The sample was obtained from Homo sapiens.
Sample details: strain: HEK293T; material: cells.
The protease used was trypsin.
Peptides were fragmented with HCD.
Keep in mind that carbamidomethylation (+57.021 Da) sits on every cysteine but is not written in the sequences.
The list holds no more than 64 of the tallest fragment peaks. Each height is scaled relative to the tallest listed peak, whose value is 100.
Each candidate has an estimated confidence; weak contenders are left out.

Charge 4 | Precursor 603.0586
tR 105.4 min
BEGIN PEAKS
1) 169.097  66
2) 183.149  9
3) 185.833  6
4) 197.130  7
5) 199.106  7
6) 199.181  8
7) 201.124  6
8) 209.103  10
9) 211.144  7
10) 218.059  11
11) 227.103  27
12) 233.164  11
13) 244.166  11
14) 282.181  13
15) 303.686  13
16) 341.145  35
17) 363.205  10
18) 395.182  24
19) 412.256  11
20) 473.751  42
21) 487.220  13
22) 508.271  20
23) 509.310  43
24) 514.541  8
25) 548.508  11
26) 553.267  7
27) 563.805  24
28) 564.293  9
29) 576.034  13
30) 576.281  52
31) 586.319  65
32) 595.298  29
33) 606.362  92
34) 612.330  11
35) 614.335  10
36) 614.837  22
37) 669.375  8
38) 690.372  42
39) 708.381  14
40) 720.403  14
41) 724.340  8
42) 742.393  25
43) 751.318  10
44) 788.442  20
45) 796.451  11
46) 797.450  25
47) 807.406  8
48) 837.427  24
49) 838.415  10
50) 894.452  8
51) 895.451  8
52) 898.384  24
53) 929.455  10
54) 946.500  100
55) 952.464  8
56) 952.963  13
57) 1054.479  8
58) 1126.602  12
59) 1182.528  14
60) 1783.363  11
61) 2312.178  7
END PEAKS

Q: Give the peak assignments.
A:
| m/z | ion |
|---|---|
| 244.166 | y2 +PK |
| 412.256 | y4 +PA |
| 509.310 | y5 +P |
| 606.362 | y6 +P |
| 303.686 | y6++ |
| 720.403 | y7 +N |
| 946.500 | y9 +PE |
| 473.751 | y9++ |
| 614.335 | y12++ +PAI |
| 209.103 | b2 +AH |
| 395.182 | b3 +W |
| 508.271 | b4 +L |
| 595.298 | b5 +S |
| 708.381 | b6 +I |
| 837.427 | b7 +E |
| 894.452 | b8 +G |
| 1054.479 | b9 +C |
| 1182.528 | b10 +Q |
| 690.372 | b6-H2O |
| 169.097 | PA internal |
| 183.149 | IP-CO internal |
| 199.106 | PE-CO internal |
| 201.124 | LS internal |
| 211.144 | IP internal |
| 218.059 | GC internal |
| 227.103 | PE internal |
| 282.181 | PAI internal |
| 341.145 | PEN internal |
| 363.205 | PPPA internal |
| 895.451 | b8 M+1 |

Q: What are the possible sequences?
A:
  AHWLSIEGCQPAIPENPPPAPK: secure, 99%

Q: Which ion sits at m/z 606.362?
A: m/z 606.362 is y6: the last 6 residues (PPPAPK), charge 1+.

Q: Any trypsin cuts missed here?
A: None present.